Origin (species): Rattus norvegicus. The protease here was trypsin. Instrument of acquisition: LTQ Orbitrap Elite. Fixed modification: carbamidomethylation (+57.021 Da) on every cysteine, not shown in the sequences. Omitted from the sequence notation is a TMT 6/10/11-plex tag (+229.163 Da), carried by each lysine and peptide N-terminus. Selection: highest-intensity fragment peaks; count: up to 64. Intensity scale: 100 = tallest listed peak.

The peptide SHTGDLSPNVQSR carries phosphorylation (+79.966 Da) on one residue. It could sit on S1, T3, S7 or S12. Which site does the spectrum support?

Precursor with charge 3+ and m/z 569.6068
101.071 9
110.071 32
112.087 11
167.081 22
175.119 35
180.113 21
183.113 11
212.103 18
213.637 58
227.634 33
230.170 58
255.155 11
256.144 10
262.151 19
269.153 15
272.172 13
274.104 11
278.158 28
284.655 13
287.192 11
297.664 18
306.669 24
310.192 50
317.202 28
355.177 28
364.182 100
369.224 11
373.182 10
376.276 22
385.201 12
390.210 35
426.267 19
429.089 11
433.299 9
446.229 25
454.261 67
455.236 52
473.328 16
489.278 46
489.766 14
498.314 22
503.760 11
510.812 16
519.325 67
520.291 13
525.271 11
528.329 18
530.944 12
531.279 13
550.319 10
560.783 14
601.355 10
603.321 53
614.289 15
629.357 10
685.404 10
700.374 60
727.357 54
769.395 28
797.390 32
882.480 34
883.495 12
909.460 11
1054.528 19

S7 accounts for b3 2+ at 278.158, b5 2+ at 364.182 and b5 at 727.357, which T3 cannot do. S7, not S12, is consistent with y4 at 489.278, y5 at 603.321 and y6 at 700.374. b5 2+ at 364.182, b2 at 454.261 and b5 at 727.357 will fit S7 but will not fit S1. S7 carries the modification: SHTGDLS(+79.97)PNVQSR.

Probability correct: 0.99
Assignments: 364.18 = b5 2+, 454.26 = b2, 700.37 = y6, 230.17 = tag ion, 727.36 = b5, 603.32 = y5, 455.24 = b7-H3PO4 2+, 489.28 = y4, 175.12 = y1, 390.21 = y3, 882.48 = y8-H3PO4, 227.63 = b2 2+, 110.07 = H immonium, 317.20 = b1, 278.16 = b3 2+, 769.40 = y7-H3PO4, 355.18 = b5-H2O 2+, 306.67 = b4 2+, 426.27 = a2, 1054.53 = y10-H3PO4, 262.15 = y2, 212.10 = int. PN, 297.66 = b4-H2O 2+, 269.15 = b3-H2O 2+, 560.78 = b9-H3PO4 2+, 385.20 = y7-H3PO4 2+, 112.09 = R-NH3 immonium, 503.76 = b8-H3PO4 2+, 909.46 = b7-H3PO4, 274.10 = int. TGD, 373.18 = y3-NH3, 101.07 = Q immonium